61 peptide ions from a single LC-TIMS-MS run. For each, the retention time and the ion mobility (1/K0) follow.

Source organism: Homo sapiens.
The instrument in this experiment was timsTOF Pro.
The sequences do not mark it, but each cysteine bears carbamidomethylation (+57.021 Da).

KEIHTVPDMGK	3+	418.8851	20.5	0.808
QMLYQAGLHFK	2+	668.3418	49.5	1.016
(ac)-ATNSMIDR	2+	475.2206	20.1	0.844
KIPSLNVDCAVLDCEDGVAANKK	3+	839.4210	57.4	1.037
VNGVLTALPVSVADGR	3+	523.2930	70.8	0.870
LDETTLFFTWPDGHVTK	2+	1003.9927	82.4	1.182
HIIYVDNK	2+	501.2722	23.8	0.860
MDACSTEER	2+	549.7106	15.2	0.852
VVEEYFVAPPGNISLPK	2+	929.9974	77.5	1.140
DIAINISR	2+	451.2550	46.7	0.825
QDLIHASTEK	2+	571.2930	23.4	0.888
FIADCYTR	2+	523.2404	37.4	0.849
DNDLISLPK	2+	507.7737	57.4	0.860
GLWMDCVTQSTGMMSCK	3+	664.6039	71.0	0.916
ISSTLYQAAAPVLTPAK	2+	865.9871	64.6	1.110
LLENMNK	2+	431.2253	26.5	0.774
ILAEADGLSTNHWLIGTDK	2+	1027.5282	68.8	1.237
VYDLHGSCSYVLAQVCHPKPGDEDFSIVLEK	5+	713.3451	73.0	0.967
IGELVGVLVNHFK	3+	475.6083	76.2	0.828
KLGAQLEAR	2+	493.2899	20.8	0.857
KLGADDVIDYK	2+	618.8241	39.5	0.929
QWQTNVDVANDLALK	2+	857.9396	67.4	1.094
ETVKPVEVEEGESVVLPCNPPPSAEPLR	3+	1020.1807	65.5	1.070
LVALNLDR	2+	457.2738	48.3	0.832
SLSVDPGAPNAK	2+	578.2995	32.9	0.871
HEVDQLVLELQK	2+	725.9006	56.1	1.012
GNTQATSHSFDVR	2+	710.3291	23.4	1.010
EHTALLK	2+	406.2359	12.0	0.774
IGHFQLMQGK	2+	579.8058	37.4	0.898
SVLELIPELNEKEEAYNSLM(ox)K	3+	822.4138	79.2	0.948
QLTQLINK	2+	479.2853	37.3	0.831
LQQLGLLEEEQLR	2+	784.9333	66.3	1.057
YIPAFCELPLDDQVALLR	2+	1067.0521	97.9	1.204
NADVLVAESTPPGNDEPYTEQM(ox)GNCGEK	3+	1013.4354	52.5	1.005
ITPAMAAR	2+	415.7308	23.4	0.768
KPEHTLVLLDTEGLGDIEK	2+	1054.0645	64.3	1.217
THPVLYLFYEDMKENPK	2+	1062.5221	65.9	1.293
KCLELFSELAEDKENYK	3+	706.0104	56.9	0.952
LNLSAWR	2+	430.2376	49.5	0.765
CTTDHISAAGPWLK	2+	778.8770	46.7	1.035
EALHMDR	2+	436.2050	15.6	0.801
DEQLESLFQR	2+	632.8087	64.4	0.932
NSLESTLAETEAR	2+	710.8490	47.4	0.975
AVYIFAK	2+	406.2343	43.9	0.795
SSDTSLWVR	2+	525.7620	42.4	0.864
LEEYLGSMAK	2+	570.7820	45.0	0.898
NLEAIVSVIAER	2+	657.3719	80.9	1.001
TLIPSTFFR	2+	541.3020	72.1	0.862
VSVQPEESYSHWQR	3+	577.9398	39.5	0.858
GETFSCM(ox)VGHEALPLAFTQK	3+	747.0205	65.3	1.007
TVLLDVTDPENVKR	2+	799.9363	52.0	1.067
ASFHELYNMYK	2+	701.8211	48.9	0.992
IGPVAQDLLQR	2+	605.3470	55.3	0.924
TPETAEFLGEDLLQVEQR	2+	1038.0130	83.9	1.186
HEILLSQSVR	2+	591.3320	33.4	0.927
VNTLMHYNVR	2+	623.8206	34.1	0.954
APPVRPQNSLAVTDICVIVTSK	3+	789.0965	69.8	0.957
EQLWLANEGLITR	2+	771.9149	73.5	1.040
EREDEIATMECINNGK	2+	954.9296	41.4	1.093
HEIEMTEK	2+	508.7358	15.1	0.847
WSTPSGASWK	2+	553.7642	43.2	0.859